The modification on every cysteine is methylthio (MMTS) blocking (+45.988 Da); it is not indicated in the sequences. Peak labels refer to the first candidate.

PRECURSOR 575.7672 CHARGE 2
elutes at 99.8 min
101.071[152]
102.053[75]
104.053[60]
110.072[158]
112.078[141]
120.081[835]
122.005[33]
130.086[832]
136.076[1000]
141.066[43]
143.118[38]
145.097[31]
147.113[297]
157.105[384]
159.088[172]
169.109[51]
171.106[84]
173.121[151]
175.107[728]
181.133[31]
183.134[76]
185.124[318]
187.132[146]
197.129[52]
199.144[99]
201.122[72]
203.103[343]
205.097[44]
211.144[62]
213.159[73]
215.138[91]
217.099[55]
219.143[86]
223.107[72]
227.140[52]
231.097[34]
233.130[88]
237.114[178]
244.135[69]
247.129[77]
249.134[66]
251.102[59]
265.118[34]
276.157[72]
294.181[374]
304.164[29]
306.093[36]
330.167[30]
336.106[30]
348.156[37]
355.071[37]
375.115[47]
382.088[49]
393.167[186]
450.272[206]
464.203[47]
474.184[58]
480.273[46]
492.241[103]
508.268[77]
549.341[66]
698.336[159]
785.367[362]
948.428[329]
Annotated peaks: immonium F (120.081) | y1-NH3 (130.086) | immonium Y (136.076) | y1 (147.113) | a2 (175.107) | b2 (203.103) | int YS-CO (223.107) | int YS (251.102) | int TY (265.118) | y2 (294.181) | int GVF (304.164) | int CVG (306.093) | int SCV (336.106) | b3-H2O (348.156) | y4 (450.272) | y5 (549.341) | y6 (698.336) | y7 (785.367) | y8 (948.428)
Proposed peptide: TTYSCVGVFK (99%)
Cleavages seen: 7 of 9; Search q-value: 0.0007; Taxon: Gallus gallus; Neutral mass: 1149.520 Da; Peptide ends: one end was not made by the enzyme; Order taken from the database: G7-V8

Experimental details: In terms of species, the sample is from Gallus gallus. Sample conditions: strain: specific-pathogen-free White Leghorn; material: spleen; time: 4 days post-infection. Proteins were cut into peptides with trypsin. Data acquired on Q Exactive.